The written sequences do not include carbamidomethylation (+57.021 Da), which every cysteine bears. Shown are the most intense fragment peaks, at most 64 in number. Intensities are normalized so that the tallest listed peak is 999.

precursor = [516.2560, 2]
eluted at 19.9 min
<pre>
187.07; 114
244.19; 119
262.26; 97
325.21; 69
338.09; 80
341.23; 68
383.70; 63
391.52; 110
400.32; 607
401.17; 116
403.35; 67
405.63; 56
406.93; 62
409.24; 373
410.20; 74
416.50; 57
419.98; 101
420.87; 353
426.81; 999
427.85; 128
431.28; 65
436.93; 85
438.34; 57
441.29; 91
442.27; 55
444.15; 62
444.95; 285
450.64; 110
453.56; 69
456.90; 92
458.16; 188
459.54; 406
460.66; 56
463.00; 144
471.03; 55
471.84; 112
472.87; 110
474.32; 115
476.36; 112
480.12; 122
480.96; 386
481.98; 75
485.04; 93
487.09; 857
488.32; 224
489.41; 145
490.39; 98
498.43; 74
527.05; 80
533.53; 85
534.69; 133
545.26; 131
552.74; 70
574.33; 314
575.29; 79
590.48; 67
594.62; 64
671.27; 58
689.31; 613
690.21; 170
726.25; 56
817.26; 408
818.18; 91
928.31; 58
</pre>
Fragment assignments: {"y5": 487.09, "y7": 689.31, "y8": 817.26, "y9^2": 459.54, "y8^2": 409.24, "y6": 574.33, "b4": 458.16, "y7 13C": 690.21, "b5": 545.26, "y5^2 or y2-18": 244.19, "a2": 187.07, "y2": 262.26, "b4-17": 441.29, "y8 13C": 818.18, "y6 13C": 575.29, "b3-18": 325.21}
Proposed peptide: LTQDSPGASR
Est. probability: 99%
Also possible: n/a
Modifications: none; Share of listed intensity explained: 39%; Backbone bonds with an ion: 6 of 9; Source protein: Outer membrane protein H1 (oprH, Q88NM2); Protein positions: 126-135; Species: Pseudomonas putida; Precursor neutral mass: 1030.497 Da; Order not shown by the fragments: P6-A8, S9-R10

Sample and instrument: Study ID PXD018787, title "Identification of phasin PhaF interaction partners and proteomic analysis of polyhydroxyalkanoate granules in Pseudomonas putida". The origin of the sample is Pseudomonas putida KT2440. The sample: strain: KT2440; material: PHA granules; medium: M63 nitrogen-limited minimal medium with 15 mM sodium octanoate; time: 24 hours; extract: glycerol gradient granule isolation. Protein cleavage by trypsin. The mass spectrometer used was LTQ Orbitrap Velos, with CID as the fragmentation method. Expect fragment mass errors of up to 0.5 m/z.